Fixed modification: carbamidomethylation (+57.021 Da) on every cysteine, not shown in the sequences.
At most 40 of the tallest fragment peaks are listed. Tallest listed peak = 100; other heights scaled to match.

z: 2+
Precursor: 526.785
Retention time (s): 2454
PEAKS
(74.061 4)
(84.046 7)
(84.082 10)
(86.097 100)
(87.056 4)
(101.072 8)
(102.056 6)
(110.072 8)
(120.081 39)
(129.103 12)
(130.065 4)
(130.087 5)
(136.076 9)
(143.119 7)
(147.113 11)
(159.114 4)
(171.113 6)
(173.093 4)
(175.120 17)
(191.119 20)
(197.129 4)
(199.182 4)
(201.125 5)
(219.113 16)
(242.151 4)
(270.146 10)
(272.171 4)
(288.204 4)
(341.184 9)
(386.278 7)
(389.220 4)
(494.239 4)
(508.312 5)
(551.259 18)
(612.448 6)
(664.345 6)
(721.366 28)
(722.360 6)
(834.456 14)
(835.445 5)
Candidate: AFIGIGFGDR
Probability correct: 99%
Other contenders: nothing close
Monoisotopic mass: 1051.5451 Da
Bonds covered: 6 of 9
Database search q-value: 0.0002
Source protein: Adaptin ear-binding coat-associated protein 2 (NECAP2, Q9NVZ3)
Stretches of unproven order: A1-F2, F7-D9
Annotation: 86.097 imm L/I | 120.081 imm F | 721.366 y7 | 191.119 a2 | 551.259 y5 | 175.120 y1 | 219.113 b2 | 834.456 y8 | 143.119 IG-CO internal | 664.345 y6 | 171.113 IG internal | 389.220 b4 | 494.239 y4

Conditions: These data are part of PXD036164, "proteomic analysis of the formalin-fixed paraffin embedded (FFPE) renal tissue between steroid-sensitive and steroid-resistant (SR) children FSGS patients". The sample under study is from Homo sapiens. Conditions of this sample: material: kidney biopsy, formalin-fixed paraffin-embedded; clinical group: focal segmental glomerulosclerosis (children). Proteolysis: trypsin. Note that the data were acquired on Q Exactive HF with HCD fragmentation.